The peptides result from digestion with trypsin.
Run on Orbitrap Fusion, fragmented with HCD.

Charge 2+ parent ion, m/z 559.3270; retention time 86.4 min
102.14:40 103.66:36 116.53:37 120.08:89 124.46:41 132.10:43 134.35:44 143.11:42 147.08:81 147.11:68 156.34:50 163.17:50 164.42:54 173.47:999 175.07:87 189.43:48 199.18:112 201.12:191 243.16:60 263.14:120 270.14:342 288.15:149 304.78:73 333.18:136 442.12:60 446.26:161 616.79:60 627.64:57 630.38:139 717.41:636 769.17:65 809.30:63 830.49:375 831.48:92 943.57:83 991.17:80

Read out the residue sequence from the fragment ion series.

Since the precursor at m/z 559.3270 has charge 2+, its neutral mass is 1116.639 Da.

The y series is read from the C-terminus and starts from water plus a proton (19.018):
y1 147.11: +128.09 = K
y 333.18: +186.07 = a gap that may be W, or A + D, or E + G (this step gives no order)
y 446.26: +113.08 = L/I
y 630.38: +184.12 = a gap that may be A + L/I (this step gives no order)
y 717.41: +87.03 = S
y 830.49: +113.08 = L/I
y 943.57: +113.08 = L/I
MH+ minus the last y ion: 174.08 = a gap consistent with S + S

The b ladder begins at 1.007 (a proton) and is read from the N-terminus:
b2 175.07: +174.06 = a gap consistent with S + S
b3 288.15: +113.08 = L/I

These singly charged ions give only part of the sequence: [174.06 Da]LLS[184.12 Da]L[186.07 Da]K. I and L are not distinguished.

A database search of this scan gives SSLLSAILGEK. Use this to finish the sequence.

- SS: calculated 174.064, observed 174.06
- AI: calculated 184.121, observed 184.12
- GE: calculated 186.064, observed 186.07
Calculated mass 1116.639 Da; observed 1116.639 Da.

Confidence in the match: 99%
Peak annotations: 147.08 a2 | 147.11 y1 | 175.07 b2 | 201.12 internal SL | 270.14 b3-H2O | 288.15 b3 | 333.18 y3 | 446.26 y4 | 630.38 y6 | 717.41 y7 | 830.49 y8 | 943.57 y9